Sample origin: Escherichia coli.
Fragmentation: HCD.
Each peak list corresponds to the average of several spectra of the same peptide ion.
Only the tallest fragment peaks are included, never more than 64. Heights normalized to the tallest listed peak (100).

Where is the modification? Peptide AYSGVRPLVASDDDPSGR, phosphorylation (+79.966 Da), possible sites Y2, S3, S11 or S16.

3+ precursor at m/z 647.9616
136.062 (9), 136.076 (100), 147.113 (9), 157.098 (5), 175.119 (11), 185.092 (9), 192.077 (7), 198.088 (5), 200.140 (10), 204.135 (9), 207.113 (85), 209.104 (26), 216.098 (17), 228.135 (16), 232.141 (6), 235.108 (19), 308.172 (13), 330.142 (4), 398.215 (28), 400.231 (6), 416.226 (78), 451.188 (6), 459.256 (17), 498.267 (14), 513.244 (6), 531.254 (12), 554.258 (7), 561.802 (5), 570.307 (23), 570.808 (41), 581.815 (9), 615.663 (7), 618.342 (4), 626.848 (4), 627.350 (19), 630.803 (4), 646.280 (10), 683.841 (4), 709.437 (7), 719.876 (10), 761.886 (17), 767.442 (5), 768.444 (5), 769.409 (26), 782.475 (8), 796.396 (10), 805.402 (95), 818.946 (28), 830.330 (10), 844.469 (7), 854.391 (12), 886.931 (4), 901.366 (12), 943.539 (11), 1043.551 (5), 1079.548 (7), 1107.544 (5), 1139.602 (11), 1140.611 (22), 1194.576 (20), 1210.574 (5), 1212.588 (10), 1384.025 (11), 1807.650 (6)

Modified at S11: AYSGVRPLVAS(+79.97)DDDPSGR. The evidence from y4 at 416.226 and y5 at 531.254 fits S11 and not S16. Evidence: b8 at 844.469 and b9 at 943.539. Fits S11. Does not fit S3. Modification at S11 explains b2 at 235.108, y16(2+) at 854.391 and b9 at 943.539; modification at Y2 does not.

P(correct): 99%
Identified fragments: 175.12 -> y1; 232.14 -> y2; 416.23 -> y4; 531.25 -> y5; 646.28 -> y6; 854.39 -> y16(2+); 235.11 -> b2; 844.47 -> b8; 943.54 -> b9; 398.22 -> y4-H2O; 513.24 -> y5-H2O; 830.33 -> y8-H3PO4; 901.37 -> y9-H3PO4; 451.19 -> y9-H3PO4(2+); 1210.57 -> y12-H3PO4; 683.84 -> y13-H3PO4(2+); 761.89 -> y15-H3PO4(2+); 805.40 -> y16-H3PO4(2+); 886.93 -> y17-H3PO4(2+); 207.11 -> a2; 157.10 -> GV internal; 185.09 -> PS internal; 400.23 -> SGVR internal; 136.08 -> Y immonium